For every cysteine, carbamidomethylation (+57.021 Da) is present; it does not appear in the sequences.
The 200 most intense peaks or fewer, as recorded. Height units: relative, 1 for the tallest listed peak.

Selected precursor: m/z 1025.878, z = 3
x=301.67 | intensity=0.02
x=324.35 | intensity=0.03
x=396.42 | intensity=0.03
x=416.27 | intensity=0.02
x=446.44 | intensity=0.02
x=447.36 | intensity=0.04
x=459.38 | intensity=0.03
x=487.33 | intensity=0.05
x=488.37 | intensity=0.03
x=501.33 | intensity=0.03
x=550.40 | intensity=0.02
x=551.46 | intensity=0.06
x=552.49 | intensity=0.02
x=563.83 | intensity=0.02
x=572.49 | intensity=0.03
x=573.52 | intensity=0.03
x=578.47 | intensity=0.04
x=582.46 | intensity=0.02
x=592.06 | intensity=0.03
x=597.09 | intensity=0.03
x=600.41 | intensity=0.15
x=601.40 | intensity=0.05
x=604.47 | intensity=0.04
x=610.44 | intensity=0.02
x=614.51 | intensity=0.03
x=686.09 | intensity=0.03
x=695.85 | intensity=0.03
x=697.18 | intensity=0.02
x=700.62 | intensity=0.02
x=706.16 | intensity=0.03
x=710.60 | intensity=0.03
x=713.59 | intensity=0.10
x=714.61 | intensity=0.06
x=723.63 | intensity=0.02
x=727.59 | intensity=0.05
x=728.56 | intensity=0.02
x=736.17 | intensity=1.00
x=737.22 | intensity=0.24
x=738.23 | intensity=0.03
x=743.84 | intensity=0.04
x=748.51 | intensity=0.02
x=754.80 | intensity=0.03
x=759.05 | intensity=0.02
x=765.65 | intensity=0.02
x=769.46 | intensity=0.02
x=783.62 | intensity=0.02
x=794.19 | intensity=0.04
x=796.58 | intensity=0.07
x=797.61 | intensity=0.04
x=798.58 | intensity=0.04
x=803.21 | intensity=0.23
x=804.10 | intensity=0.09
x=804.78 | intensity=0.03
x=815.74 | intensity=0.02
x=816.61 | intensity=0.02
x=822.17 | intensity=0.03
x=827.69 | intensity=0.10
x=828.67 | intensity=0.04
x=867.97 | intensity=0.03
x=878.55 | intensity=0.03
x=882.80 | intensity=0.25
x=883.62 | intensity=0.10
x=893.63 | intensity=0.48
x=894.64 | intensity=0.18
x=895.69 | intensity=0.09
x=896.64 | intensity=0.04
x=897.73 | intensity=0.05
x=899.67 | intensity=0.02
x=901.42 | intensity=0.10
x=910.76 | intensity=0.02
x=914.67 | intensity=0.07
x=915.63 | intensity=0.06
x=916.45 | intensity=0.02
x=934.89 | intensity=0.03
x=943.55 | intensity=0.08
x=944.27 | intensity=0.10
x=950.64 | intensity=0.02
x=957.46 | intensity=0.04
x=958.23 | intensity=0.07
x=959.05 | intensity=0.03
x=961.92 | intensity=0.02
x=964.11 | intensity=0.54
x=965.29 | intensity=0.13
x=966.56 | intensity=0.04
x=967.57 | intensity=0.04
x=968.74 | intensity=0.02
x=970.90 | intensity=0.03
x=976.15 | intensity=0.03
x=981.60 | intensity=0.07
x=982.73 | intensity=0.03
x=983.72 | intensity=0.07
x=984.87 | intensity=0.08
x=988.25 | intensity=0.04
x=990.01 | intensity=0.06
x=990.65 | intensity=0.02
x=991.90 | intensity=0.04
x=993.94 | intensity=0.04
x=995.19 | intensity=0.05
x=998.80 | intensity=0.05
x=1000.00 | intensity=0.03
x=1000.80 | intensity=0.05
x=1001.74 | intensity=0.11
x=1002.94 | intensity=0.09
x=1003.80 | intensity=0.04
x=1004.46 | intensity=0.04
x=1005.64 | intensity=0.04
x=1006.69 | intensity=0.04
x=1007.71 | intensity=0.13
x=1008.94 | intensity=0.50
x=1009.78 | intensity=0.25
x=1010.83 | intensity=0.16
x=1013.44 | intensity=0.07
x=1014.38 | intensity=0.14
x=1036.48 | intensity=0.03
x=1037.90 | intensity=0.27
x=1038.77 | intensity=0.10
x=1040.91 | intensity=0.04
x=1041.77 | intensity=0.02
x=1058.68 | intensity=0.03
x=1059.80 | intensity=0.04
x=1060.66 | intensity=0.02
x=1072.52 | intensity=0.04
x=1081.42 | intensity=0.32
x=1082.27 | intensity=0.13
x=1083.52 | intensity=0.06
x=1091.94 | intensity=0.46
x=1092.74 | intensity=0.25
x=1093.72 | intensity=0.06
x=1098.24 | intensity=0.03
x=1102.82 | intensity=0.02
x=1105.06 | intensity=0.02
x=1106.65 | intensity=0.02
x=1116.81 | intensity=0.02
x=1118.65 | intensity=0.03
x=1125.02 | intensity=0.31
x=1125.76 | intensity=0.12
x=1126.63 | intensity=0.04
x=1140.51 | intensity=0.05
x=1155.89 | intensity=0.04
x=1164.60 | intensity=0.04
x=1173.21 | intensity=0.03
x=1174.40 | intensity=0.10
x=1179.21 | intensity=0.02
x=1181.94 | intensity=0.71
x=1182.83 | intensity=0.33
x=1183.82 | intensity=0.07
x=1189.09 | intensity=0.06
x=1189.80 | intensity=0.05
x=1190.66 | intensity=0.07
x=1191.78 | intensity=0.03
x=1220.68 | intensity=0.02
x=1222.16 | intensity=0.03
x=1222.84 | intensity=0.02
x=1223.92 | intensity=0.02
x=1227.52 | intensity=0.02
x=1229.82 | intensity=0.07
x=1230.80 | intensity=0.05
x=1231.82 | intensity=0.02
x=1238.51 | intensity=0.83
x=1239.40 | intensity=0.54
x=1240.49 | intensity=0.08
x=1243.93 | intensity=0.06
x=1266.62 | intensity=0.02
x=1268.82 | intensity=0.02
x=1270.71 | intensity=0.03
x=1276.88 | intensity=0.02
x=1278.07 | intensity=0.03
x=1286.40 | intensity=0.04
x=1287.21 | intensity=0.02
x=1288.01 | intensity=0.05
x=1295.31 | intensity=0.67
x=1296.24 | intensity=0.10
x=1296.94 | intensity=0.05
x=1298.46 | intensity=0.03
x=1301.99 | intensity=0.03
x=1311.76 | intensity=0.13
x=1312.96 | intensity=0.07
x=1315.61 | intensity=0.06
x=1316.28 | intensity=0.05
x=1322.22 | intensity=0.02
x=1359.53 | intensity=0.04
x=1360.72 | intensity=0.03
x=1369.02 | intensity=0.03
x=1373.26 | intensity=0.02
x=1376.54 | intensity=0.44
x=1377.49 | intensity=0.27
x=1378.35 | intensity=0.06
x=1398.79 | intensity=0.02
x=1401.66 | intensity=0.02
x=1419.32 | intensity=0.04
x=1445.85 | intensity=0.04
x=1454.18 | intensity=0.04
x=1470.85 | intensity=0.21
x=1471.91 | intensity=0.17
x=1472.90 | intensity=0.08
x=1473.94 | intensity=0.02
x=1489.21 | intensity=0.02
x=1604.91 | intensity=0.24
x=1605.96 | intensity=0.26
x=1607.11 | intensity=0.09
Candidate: VSHYIINSSGPRPPVPPSPAQ(+0.98)PPPGVSPSR - 90%
Modified residues: deamidation on Q21
Theoretical neutral mass: 3074.5938 Da
Explained intensity: 40%
Cleavages seen: 15 of 29
Protein match: Adapter molecule crk (Crk, Q64010)
Residues: 57-86
Order not fixed by the main ion series: V1-S2, P11-R12, P13-V15, P16-S18, P19-Q21, P23-V26, S27-R30
Explained peaks: 324.35 b3; 446.44 y4; 487.33 b4; 600.41 b5; 601.40 b5 M+1; 713.59 b6; 736.17 y15²⁺; 796.58 y8; 797.61 y8 M+1; 803.21 b15²⁺; 827.69 b7; 828.67 b7 M+1; 893.63 y9; 894.64 y9 M+1; 914.67 b8; 943.55 b18²⁺; 964.11 y28³⁺; 1001.74 b9; 1002.94 b9 M+1; 1058.68 b10; 1081.42 y22²⁺; 1091.94 b21²⁺; 1125.02 y23²⁺; 1181.94 y24²⁺; 1190.66 y12; 1191.78 y12 M+1; 1295.31 y26²⁺; 1311.76 b12; 1312.96 b12 M+1; 1376.54 y27²⁺; 1604.91 b15; 1605.96 b15 M+1

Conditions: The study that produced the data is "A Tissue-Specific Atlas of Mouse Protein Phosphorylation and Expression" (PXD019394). The sample under study is from Mus musculus. Sample details: run type: fraction series; material: brain; extract: whole proteome, in-gel tryptic digest; fraction: 11. Cleaved with trypsin. Fragmentation: CID; instrument: LTQ Orbitrap. Expect fragment mass errors of up to 0.5 m/z.